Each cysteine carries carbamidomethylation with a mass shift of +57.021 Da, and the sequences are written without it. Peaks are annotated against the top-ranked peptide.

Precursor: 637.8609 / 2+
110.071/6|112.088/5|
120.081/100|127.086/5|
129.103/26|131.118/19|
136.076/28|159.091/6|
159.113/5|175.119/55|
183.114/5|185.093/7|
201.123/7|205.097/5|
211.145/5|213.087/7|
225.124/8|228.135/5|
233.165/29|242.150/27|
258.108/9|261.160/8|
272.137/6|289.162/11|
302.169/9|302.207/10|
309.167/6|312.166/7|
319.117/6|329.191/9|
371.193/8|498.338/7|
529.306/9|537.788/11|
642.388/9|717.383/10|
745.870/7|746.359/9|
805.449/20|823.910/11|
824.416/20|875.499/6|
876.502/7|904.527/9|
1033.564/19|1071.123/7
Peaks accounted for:
175.119  y_1 +R
329.191  y_3 +PG
529.306  y_5 +SL
642.388  y_6 +L
805.449  y_7 +Y
904.527  y_8 +V
1033.564  y_9 +E
242.150  b_2 +LQ
371.193  b_3 +E
312.166  y_3-NH3
225.124  b_2-NH3
112.088  imm R-NH3
136.076  imm Y
Top candidate: LQEVYLSLPGR, probability 99%
Modifications: none | Chemical formula: C58H95N15O17 | Calculated monoisotopic mass: 1273.7030 Da | Intensity explained: 35% | Bond coverage: 7 of 10 | Protein: Uncharacterized protein (PHATRDRAFT_49779, B7GBV5) | Precursor neutral mass: 1273.707 Da | Order taken from the database: L1-Q2, S7-L8, P9-G10

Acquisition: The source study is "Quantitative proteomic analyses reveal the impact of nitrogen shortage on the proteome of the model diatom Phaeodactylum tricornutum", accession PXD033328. The material is from Phaeodactylum tricornutum. The sample: strain: Pt1 CCMP2561; material: cells; time: 7 days. Proteins were subjected to digestion with trypsin. Instrument and fragmentation method: Q Exactive HF, HCD.